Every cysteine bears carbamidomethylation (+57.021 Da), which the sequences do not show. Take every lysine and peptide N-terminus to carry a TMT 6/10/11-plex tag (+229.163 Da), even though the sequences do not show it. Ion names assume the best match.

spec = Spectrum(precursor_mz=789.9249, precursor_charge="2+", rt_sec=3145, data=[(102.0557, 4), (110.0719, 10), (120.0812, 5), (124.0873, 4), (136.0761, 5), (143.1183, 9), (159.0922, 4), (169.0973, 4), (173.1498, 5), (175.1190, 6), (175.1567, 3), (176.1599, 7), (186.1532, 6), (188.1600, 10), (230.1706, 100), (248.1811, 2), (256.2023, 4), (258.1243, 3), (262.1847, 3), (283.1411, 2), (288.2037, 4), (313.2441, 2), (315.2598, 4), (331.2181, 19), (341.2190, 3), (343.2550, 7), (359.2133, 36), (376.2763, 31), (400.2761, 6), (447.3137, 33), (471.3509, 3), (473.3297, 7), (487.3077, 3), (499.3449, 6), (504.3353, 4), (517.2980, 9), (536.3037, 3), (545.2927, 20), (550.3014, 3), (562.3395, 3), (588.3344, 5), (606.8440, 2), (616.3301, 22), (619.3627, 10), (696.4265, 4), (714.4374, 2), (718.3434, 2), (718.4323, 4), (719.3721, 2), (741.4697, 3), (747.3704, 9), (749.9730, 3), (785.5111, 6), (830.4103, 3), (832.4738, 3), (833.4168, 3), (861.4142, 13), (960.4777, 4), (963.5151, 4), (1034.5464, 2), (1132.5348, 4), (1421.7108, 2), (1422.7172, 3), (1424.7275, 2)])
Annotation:
y1	376.28
y2	447.31
y3	562.34
y4	619.36
y5	718.43
y6	832.47
y7	963.52
y8	1034.55
b1	359.21
b2	545.29
b3	616.33
b4	747.37
b5	861.41
b6	960.48
b8	1132.53
a1	331.22
a2	517.30
a3	588.33
a4	719.37
a5	833.42
WA internal	258.12
Imm-E	102.06
Imm-W	159.09
whole tag	230.17
Proposed peptides:
1. EWAMNVGDAK (prob. 99%)
PTMs: only the fixed ones; Molecular formula: C64[13C]8H113N15[15N]2O20S; Matched intensity: 67%; Bond coverage: 9 of 9; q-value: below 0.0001; Protein match: Catechol O-methyltransferase (Comt, O88587); Protein positions: 80-89; Neutral mass: 1577.835 Da; Residues whose order the peaks leave open: none

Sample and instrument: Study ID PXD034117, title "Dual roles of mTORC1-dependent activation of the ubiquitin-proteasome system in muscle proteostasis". The sample was taken from Mus musculus. Digestion: trypsin. For these measurements the instrument was Q Exactive HF.